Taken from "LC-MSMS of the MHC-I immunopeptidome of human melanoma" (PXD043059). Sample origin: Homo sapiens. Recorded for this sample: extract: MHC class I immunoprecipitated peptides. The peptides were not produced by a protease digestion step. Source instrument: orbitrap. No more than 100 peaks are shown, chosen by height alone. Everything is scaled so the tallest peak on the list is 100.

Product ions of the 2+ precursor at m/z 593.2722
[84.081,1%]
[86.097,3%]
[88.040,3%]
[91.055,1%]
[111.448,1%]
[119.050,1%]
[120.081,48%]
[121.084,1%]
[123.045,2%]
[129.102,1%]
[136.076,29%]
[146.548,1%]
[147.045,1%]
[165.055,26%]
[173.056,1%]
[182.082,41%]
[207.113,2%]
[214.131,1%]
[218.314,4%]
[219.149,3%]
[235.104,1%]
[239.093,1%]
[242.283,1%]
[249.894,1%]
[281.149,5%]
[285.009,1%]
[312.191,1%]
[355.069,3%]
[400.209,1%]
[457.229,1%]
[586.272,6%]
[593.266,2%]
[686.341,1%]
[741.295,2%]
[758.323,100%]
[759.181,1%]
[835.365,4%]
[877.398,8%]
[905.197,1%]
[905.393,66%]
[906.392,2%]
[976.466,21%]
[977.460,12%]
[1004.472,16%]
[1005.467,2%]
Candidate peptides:
* RGWGEGDFVY [0.99]
Molecular formula: C55H72N14O16; Precursor mass error: +4.0 ppm; Backbone bonds with an ion: 7 of 9; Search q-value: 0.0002; From protein: EPM2A-interacting protein 1 (EPM2AIP1, Q7L775); Residues: 113-122; Organism: Homo sapiens; Measured neutral mass: 1184.530 Da; Residues the ladder does not order: R1-G2, G6-D7
Assignments:
| m/z | ion |
|---|---|
| 88.040 | Imm-D |
| 120.081 | Imm-F |
| 121.084 | Imm-F+i |
| 136.076 | Imm-Y |
| 173.056 | int GD |
| 182.082 | y1 |
| 214.131 | b2 |
| 281.149 | y2 |
| 400.209 | b3 |
| 457.229 | b4 |
| 586.272 | b5 |
| 593.266 | precursor^2 |
| 741.295 | b7-NH3 |
| 758.323 | b7 |
| 877.398 | a8 |
| 905.393 | b8 |
| 906.392 | b8+i |
| 976.466 | a9 |
| 1004.472 | b9 |
| 1005.467 | b9+i |